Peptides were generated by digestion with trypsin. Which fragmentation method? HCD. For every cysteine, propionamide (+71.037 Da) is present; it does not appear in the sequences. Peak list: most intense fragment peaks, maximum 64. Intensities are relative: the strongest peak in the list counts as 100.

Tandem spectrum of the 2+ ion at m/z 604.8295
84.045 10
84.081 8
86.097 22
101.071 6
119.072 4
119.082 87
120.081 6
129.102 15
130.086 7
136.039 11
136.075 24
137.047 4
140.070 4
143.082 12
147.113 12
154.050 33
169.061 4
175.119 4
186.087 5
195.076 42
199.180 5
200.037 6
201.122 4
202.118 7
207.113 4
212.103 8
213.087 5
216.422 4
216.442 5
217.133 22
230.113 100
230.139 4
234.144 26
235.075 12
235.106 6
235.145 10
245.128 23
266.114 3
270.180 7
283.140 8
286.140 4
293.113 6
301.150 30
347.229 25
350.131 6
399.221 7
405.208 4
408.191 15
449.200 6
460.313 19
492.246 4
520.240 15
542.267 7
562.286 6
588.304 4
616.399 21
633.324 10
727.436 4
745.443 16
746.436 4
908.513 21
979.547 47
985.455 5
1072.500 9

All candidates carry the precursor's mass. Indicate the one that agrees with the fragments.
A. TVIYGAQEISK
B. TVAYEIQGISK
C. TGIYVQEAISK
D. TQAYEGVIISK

Answer: D (TQAYEGVIISK).

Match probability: 99%
Peak identities: 84.045: immonium E-H2O, 84.081: immonium K-NH3, 86.097: immonium L/I, 101.071: immonium Q, 129.102: y1-H2O, 130.086: y1-NH3, 136.075: immonium Y, 147.113: y1, 201.122: internal IS, 202.118: a2, 207.113: internal AY-CO, 212.103: b2-H2O, 213.087: b2-NH3, 230.113: b2, 234.144: y2, 235.106: internal AY, 270.180: internal GVI, 283.140: b3-H2O, 286.140: internal EGV, 293.113: internal YE, 301.150: b3, 347.229: y3, 350.131: internal YEG, 399.221: internal EGVI, 449.200: internal YEGV, 460.313: y4, 616.399: y6, 727.436: y7-H2O, 745.443: y7, 908.513: y8, 979.547: y9